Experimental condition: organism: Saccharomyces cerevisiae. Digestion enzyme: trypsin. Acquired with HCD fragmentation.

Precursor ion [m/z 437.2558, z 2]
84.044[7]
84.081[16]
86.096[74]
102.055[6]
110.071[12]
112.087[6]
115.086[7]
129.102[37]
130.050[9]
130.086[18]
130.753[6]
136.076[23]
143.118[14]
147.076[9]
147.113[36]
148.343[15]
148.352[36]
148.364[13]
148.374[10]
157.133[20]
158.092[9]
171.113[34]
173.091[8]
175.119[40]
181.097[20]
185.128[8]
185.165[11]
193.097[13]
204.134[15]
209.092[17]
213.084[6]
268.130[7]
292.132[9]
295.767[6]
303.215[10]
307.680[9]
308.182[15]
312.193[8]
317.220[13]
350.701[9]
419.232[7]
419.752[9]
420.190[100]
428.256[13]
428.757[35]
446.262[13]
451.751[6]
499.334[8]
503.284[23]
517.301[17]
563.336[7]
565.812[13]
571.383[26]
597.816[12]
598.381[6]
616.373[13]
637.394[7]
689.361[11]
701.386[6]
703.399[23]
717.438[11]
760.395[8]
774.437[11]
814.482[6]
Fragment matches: 147.11 = y1 +K | 446.26 = y4 +PTT | 503.28 = y5 +G | 616.37 = y6 +I | 703.40 = y7 +S | 774.44 = y8 +A | 171.11 = b2 +VA | 428.26 = b5 +SIG | 129.10 = y1-H2O | 130.09 = y1-NH3 | 143.12 = a2 | 84.08 = Imm-K-NH3 | 86.10 = Imm-L/I
Proposed sequence: VASIGPTTK, 0.99
Modified residues: none | Cleavages seen: 6 of 8 | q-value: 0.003 | Observed mass: 872.497 Da | Residues the ladder does not order: P6-T8